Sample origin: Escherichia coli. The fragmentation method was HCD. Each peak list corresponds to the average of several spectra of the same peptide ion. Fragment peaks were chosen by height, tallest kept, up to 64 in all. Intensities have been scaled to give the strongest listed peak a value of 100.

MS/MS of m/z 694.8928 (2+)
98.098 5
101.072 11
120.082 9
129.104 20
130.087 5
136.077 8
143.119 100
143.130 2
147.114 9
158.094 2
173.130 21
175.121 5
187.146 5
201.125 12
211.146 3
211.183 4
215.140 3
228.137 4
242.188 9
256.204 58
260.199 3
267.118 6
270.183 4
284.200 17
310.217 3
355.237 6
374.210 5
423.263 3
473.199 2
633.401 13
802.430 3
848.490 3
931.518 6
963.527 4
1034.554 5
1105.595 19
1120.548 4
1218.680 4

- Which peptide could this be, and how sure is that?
  [Carbamidomethyl]-ILAADNTPLYIK
Confidence: very high

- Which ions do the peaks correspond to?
  143.119 (a1); 256.204 (a2); 129.104 (y1-H2O); 1105.595 (y10); 284.200 (b2); 633.401 (y5); 242.188 (y2-H2O); 147.114 (y1); 136.077 (imm. Y); 355.237 (b3); 1034.554 (y9); 130.087 (y1-NH3); 374.210 (internal PLY); 963.527 (y8); 1218.680 (y11); 211.146 (internal PL); 848.490 (y7); 423.263 (y3); 260.199 (y2)

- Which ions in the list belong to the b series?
  b2 and b3.